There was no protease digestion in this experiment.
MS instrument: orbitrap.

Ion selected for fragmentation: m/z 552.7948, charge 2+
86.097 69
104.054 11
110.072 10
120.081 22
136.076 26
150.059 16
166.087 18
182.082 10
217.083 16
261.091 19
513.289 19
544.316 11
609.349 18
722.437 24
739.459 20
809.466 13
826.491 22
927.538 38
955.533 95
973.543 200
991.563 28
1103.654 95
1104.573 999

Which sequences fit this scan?
RRAEILSEM
Certainty: 0.99

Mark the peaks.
[(86.097, "immonium L/I"), (104.054, "immonium M"), (150.059, "y1"), (261.091, "y2-H2O"), (513.289, "b4"), (609.349, "b5-NH3"), (722.437, "b6-NH3"), (739.459, "b6"), (809.466, "b7-NH3"), (826.491, "b7"), (927.538, "a8"), (955.533, "b8")]

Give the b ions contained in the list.
b4, b6, b7 and b8.

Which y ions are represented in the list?
y1.

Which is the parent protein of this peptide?
2'-5'-oligoadenylate synthase 3 (OAS3, Q9Y6K5), residues 93 to 101.